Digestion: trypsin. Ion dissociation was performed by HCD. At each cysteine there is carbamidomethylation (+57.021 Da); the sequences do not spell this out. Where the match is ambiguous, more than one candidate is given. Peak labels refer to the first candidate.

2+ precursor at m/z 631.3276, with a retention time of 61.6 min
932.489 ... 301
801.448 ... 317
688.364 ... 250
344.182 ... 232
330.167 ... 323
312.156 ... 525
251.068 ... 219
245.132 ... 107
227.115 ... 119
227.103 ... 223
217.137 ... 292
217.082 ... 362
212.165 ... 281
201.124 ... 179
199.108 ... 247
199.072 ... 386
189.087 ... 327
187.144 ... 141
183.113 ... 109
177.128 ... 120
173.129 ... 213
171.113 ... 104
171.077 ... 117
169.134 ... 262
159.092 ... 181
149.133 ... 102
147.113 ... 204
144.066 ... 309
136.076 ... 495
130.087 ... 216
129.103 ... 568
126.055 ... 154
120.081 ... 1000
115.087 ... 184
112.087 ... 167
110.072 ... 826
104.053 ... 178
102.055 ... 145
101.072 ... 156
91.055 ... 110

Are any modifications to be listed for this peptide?
Negative.

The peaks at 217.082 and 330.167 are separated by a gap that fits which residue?
The gap equals 113.085 and corresponds to leucine or isoleucine (L/I), which has a residue mass of 113.084.

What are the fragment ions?
y3 +PEV at 344.182, y6 +SRT at 688.364, y7 +I at 801.448, y8 +M at 932.489, b2 +DT at 217.082, b3 +L at 330.167, b2-H2O at 199.072, b3-H2O at 312.156, a2 at 189.087, imm(E) at 102.055, imm(M) at 104.053, imm(R-NH3) at 112.087

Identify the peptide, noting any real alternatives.
DTLMISRTPEV
Confidence: very strong, 99%